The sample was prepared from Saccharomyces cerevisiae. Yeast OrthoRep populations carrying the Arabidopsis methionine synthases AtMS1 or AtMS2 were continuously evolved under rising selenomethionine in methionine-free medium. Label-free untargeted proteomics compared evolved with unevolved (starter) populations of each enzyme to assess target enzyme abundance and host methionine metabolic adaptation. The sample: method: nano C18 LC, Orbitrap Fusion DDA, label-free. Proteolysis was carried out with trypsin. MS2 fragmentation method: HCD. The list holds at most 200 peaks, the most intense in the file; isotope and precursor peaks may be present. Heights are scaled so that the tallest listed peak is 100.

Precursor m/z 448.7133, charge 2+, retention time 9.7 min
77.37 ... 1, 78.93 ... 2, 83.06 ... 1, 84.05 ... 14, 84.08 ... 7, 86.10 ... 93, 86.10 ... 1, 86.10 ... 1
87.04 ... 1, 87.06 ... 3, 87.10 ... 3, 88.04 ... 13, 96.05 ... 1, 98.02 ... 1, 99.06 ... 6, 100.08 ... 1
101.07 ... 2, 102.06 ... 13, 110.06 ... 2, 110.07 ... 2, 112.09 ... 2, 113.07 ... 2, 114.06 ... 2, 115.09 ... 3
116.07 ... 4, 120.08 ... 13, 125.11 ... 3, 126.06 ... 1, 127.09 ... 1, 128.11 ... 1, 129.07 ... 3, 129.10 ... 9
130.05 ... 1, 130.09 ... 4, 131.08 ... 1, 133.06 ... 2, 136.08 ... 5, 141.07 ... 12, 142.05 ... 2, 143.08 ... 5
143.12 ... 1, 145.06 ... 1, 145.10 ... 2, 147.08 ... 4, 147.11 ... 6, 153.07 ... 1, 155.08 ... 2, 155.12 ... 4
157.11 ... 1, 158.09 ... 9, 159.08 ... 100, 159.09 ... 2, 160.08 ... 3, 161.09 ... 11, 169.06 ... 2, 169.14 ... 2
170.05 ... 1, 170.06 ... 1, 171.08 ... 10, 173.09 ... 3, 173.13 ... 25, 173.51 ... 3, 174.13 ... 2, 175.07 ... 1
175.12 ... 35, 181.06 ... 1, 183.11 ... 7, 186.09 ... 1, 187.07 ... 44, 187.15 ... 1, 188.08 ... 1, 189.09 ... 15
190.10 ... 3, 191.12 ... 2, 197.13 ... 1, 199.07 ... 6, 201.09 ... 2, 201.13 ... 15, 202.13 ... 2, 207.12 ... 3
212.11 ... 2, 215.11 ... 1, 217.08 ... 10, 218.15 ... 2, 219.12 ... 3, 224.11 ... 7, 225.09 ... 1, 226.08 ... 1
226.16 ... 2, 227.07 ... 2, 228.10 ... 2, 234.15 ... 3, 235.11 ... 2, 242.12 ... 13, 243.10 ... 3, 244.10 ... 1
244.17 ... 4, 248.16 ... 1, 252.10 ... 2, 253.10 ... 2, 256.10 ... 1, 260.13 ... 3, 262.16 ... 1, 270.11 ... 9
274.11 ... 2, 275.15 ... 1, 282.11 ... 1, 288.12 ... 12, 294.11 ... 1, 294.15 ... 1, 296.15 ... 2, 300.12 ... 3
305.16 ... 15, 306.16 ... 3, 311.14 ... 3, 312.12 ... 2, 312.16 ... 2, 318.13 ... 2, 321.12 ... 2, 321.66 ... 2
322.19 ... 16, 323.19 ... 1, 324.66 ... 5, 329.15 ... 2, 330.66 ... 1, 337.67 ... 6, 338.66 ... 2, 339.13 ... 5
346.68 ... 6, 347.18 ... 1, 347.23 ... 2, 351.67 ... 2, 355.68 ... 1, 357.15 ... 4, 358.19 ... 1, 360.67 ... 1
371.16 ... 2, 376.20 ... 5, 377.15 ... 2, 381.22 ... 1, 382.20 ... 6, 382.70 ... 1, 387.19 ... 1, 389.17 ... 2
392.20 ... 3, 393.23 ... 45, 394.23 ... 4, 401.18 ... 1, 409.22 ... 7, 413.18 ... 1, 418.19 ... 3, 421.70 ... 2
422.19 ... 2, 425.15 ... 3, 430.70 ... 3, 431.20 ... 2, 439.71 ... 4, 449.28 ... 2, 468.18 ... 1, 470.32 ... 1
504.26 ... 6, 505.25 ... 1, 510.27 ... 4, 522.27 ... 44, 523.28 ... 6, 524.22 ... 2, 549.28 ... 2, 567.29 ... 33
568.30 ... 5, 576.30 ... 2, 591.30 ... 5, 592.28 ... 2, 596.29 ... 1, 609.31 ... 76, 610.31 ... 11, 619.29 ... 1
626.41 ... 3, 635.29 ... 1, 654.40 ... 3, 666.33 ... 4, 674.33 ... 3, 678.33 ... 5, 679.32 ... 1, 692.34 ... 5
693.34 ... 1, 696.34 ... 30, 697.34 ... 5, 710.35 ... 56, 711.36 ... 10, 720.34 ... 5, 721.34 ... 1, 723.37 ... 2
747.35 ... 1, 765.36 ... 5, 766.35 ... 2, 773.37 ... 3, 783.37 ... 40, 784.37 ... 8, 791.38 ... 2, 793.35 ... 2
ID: DATSEAFR [0.99]
Mods: none; Chemical formula: C37H57N11O15; Calculated mass: 895.4036 Da; Error: +9.5 ppm; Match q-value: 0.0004; Order not shown by the fragments: D1-A2
Interpreted peaks:
a2: 159.08
y5: 609.31
y6: 710.35
y3: 393.23
y4: 522.27
b2: 187.07
y1: 175.12
y2: 322.19
int. TS: 189.09
y2-NH3: 305.16
imm. E-H2O: 84.05
imm. F: 120.08
imm. E: 102.06
a1: 88.04
b3: 288.12
y5 M+1: 610.31
int. TS-CO: 161.09
int. TS-H2O: 171.08
int. SE: 217.08
y6 M+1: 711.36
b3-H2O: 270.11
y1-NH3: 158.09
y4 M+1: 523.28
y7-H2O(2+): 382.20
int. SE-H2O: 199.07
y4-H2O: 504.26
y6-H2O(2+): 346.68
y5-H2O: 591.30
y3-NH3: 376.20
y6-H2O: 692.34
b4-H2O: 357.15
y3 M+1: 394.23
parent-H2O(2+): 439.71
int. TSE-H2O: 300.12
int. AT: 173.09
a2 M+1: 160.08
int. AF: 219.12
a3: 260.13
y2-NH3 M+1: 306.16
int. ATSE: 389.17
int. AF-CO: 191.12
b2-H2O: 169.06
imm. R-NH3: 112.09
y5-H2O(2+): 296.15
int. AT-CO: 145.10
y5-NH3: 592.28
int. AT-H2O: 155.08
int. EA: 201.09
int. TSE: 318.13
b2 M+1: 188.08
y6(2+): 355.68
y4-NH3: 505.25
y2 M+1: 323.19
y1-H2O: 157.11
y7-H2O(2+) M+1: 382.70
y6-H2O(2+) M+1: 347.18